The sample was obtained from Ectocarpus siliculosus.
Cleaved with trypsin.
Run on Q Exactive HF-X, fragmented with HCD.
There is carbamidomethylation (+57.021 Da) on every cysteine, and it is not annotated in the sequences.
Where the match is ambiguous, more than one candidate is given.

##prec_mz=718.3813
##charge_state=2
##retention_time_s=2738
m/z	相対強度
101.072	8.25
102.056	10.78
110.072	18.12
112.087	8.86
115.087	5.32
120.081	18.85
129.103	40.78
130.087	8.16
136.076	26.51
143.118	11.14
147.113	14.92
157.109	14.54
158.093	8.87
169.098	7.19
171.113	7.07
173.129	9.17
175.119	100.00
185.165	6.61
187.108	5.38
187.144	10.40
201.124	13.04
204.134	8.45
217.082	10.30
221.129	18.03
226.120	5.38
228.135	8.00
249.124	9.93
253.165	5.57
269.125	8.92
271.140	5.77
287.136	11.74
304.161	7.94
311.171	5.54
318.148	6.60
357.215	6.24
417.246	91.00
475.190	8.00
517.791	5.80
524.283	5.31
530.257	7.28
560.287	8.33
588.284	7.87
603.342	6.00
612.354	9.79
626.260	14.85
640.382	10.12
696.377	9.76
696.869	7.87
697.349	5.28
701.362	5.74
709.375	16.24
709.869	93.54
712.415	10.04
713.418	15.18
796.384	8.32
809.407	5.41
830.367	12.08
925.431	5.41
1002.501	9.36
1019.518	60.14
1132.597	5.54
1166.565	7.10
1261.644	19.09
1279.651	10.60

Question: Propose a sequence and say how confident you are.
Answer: RLLQEYTDIER
Posterior probability: 99%

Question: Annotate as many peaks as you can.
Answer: imm. Q at 101.072, imm. E at 102.056, imm. R-NH3 at 112.087, imm. Y at 136.076, y1-H2O at 157.109, y1-NH3 at 158.093, y1 at 175.119, internal TD at 217.082, b2-NH3 at 253.165, y2-NH3 at 287.136, y2 at 304.161, y3 at 417.246, b5 at 640.382, precursor-H2O²⁺ at 709.375, precursor-NH3²⁺ at 709.869, y6 at 796.384, y7 at 925.431, b8-NH3 at 1002.501, b8 at 1019.518, b9 at 1132.597, y9 at 1166.565, b10 at 1261.644, y10 at 1279.651

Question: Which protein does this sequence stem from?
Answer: Photosystem II 11 kDa protein (PSB, D8LJ72), residues 190 to 200.

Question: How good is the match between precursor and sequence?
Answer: Calculation gives m/z 718.3806, hence an error of +0.9 ppm.

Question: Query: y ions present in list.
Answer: y1, y2, y3, y6, y7, y9 and y10.